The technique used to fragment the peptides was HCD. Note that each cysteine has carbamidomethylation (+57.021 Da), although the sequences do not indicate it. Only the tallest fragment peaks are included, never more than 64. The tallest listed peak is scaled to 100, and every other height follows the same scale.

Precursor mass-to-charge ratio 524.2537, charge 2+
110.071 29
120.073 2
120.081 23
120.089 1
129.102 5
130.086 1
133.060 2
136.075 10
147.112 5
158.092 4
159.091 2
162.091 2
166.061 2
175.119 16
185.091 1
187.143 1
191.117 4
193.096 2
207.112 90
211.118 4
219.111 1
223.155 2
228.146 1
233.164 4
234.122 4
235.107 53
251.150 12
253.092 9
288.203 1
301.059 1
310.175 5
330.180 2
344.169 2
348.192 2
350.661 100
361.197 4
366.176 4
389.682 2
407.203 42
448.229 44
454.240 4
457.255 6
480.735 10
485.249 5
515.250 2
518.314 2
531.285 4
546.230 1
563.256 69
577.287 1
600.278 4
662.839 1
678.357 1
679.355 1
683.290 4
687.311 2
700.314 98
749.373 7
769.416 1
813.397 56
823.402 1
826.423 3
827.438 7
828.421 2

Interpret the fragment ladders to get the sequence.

The precursor has m/z 524.2537 and charge 2+, which gives a neutral mass of 1046.493 Da.

The y-ion series, read from the C-terminus, with a start of 19.018 (water plus a proton):
y1 175.119: +156.101 = R
y2 361.197: +186.078 = W
y3 448.229: +87.032 = S
y4 563.256: +115.027 = D
y5 700.314: +137.058 = H
y6 813.397: +113.083 = L/I
MH+ minus the last y ion: 234.10 = a gap that may be A + Y, or F + S, or H + P (this step gives no order)

b ladder, starting at 1.007 for a proton, read from the N-terminus:
b2 235.107: +234.100 = a gap that may be A + Y, or F + S, or H + P (this step gives no order)
b3 348.192: +113.085 = L/I
b4 485.249: +137.057 = H
b5 600.278: +115.029 = D
b6 687.311: +87.033 = S
Beyond the last b ion, up to the whole peptide (MH+, less water): 342.18 = a gap that may be R + W (this step gives no order)

Putting the steps together: [234.100]LHDSWR. This is not a full sequence. I and L are not distinguished.

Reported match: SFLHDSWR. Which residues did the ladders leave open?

234.100 = SF (calculated 234.100)
Calculated mass 1046.493 Da; observed 1046.493 Da.

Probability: 0.99
Fragment ions: 110.071 [imm. H] | 120.081 [imm. F] | 158.092 [y1-NH3+] | 159.091 [imm. W] | 175.119 [y1+] | 207.112 [a2+] | 223.155 [internal LH-CO] | 234.122 [b4-H2O++] | 235.107 [b2+] | 251.150 [internal LH] | 253.092 [internal HD] | 330.180 [b3-H2O+] | 344.169 [y2-NH3+] | 348.192 [b3+] | 350.661 [y5++] | 361.197 [y2+] | 366.176 [internal LHD] | 407.203 [y6++] | 448.229 [y3+] | 457.255 [a4+] | 480.735 [y7++] | 485.249 [b4+] | 515.250 [p-H2O++] | 546.230 [y4-NH3+] | 563.256 [y4+] | 600.278 [b5+] | 683.290 [y5-NH3+] | 687.311 [b6+] | 700.314 [y5+] | 813.397 [y6+]